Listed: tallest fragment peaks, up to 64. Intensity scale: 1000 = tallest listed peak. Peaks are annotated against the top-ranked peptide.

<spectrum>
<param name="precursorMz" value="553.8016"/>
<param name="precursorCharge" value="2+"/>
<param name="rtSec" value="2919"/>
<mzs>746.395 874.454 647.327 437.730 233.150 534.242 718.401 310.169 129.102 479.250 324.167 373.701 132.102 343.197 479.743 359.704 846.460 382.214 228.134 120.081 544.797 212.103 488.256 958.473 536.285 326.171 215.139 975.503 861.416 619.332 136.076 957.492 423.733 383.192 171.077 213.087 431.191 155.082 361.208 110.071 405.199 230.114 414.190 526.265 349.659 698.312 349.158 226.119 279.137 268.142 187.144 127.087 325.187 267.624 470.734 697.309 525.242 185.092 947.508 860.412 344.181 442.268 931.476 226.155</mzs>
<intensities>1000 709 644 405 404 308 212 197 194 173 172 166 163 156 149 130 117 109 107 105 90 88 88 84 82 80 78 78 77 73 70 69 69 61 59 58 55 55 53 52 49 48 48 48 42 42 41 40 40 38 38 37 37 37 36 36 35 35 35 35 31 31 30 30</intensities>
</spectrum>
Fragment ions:
132.102 y1+
233.150 y2+
361.208 y3+
268.142 b2+
405.199 b3+
534.242 b4+
267.624 b4++
647.327 b5+
324.167 b5++
746.395 b6+
373.701 b6++
874.454 b7+
437.730 b7++
975.503 b8+
488.256 b8++
215.139 y2-H2O+
343.197 y3-H2O+
344.181 y3-NH3+
442.268 y4-H2O+
957.492 b8-H2O+
958.473 b8-NH3+
479.250 b8-H2O++
479.743 b8-NH3++
619.332 a5+
718.401 a6+
846.460 a7+
947.508 a8+
544.797 parent-H2O++
212.103 int(QT-H2O)
228.134 int(VQ)
230.114 int(QT)
110.071 imm H
Hits: {"[Gln->pyro-Glu]-QRHEIVQTL": "99%"}
Mods: cyclisation to pyroglutamate on the N-terminus | Chemical formula: C48H79N15O15 | Theoretical neutral mass: 1105.5880 Da | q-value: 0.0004 | Source protein: Methanethiol oxidase (SELENBP1, Q13228) | Location: 234-242 | Protein's organism: Homo sapiens | Observed mass: 1105.589 Da | Stretches of unproven order: Q1-R2

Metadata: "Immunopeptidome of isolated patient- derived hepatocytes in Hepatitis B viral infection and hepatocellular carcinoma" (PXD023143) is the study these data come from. Sample source (organism): Homo sapiens. The sample: extract: HLA-I bound peptides (immunoprecipitation). The peptides went into the measurement without being digested by a protease. Instrument and fragmentation method: Orbitrap Fusion Lumos, HCD.